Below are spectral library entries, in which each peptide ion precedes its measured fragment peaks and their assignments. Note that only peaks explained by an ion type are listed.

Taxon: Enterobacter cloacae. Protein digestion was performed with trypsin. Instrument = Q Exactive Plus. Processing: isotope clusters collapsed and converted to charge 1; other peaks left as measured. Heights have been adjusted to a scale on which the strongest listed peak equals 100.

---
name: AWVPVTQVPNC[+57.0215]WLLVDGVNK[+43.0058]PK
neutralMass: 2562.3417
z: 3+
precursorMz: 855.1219
mz: [1682.8749,1438.7042,1252.6199,1125.6659,1012.5899,995.5605,899.5010,881.4987,800.4305,784.3903,783.4049,782.4226,685.4028,671.2991,558.2147,525.3065,426.2376,415.2684,372.1334,357.1935,329.1845,298.1754,258.1251,244.1665,230.1324,212.1038,197.1292]
intensity: [9,6,13,14,35,7,41,18,47,14,9,7,26,8,13,41,22,5,8,18,6,8,100,15,10,6,9]
label: ["y14","b12","b11","y10","y9","y9-17","y8","b8","y7","int PNC[+57.0215]WLL","y7-17","b7","y6","int PNC[+57.0215]WL","int PNC[+57.0215]W","int PVTQV","int PVTQ","y3","int PNC[+57.0215]","b3","int VTQ","int PVT","b2","y2","a2","int PN","int VP"]
Estimated confidence: 90%

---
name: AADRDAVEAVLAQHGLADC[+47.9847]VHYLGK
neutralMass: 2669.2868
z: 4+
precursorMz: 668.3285
mz: [1803.9163,1771.8894,1672.8153,1504.7556,1223.5784,998.4933,899.4241,871.4266,867.4057,828.3867,716.4108,699.3450,680.8220,671.3492,617.3409,600.2739,529.2397,480.2838,317.2188,242.1501,204.1348]
intensity: [22,10,52,22,10,24,98,13,13,100,29,67,10,45,19,63,12,42,38,15,38]
label: ["b18","y16","y15","b15","y11","b10","b9","a9","y7","b8","y6","b7","y12^2","a7","y5","b6","b5","y4","y3","int GLA","y2"]
Estimated confidence: 90%